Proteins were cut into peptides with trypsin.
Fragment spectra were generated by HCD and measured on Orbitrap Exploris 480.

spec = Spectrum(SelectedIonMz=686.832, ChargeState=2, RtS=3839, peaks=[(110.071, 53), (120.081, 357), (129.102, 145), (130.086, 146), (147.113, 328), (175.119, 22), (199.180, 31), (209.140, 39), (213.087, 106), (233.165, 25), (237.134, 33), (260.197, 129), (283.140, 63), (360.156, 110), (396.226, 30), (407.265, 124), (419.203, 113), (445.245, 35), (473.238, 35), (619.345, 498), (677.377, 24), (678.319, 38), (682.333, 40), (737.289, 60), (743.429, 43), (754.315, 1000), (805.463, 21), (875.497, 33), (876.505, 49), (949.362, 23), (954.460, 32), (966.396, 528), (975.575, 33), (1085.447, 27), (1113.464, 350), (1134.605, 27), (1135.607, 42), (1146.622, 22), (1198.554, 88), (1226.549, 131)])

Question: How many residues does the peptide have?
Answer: A total of 11 residues.

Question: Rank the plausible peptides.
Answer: RFDYGDPDFIK
Confidence: 99%

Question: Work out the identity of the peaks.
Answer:
m/z 754.315: b(6)
m/z 966.396: b(8)
m/z 619.345: y(5)
m/z 120.081: Imm-F
m/z 1113.464: b(9)
m/z 147.113: y(1)
m/z 130.086: y(1)-NH3
m/z 129.102: y(1)-H2O
m/z 1226.549: b(10)
m/z 260.197: y(2)
m/z 407.265: y(3)
m/z 419.203: b(3)
m/z 360.156: internal-PDF
m/z 213.087: internal-DP
m/z 1198.554: a(10)
m/z 737.289: b(6)-NH3
m/z 678.319: prec-NH3 2+
m/z 473.238: internal-PDFI
m/z 954.460: y(8)
m/z 949.362: b(8)-NH3